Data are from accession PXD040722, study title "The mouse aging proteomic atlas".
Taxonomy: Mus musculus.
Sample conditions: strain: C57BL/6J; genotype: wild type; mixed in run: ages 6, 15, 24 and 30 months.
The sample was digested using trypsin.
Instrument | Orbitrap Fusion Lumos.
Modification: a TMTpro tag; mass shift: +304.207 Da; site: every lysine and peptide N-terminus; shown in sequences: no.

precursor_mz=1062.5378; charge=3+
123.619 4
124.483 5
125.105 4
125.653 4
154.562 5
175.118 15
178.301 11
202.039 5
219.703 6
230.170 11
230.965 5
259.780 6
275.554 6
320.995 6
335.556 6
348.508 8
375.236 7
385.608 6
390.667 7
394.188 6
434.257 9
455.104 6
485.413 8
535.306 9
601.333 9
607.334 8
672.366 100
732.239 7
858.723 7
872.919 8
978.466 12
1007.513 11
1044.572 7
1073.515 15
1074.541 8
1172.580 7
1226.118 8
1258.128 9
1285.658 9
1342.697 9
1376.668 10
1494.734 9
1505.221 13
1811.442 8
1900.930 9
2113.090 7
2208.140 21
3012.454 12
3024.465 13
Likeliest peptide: ETAEQDRPSPNNTVGLVGQTDAPEVTR
Match confidence: 99%
Monoisotopic mass: 3184.5921 Da; Explained intensity: 55%; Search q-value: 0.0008; Species: Mus musculus; Precursor neutral mass: 3184.592 Da
Fragment matches:
175.118 → y(1)
375.236 → y(3)
434.257 → b(1)
535.306 → b(2)
601.333 → y(5)
672.366 → y(6)
872.919 → b(13)++
978.466 → b(6)
1007.513 → b(16)++
1073.515 → y(10)
1172.580 → y(11)
1226.118 → y(23)++
1285.658 → y(12)
1342.697 → y(13)
1376.668 → y(26)++
1900.930 → b(15)
2113.090 → b(17)
2208.140 → y(21)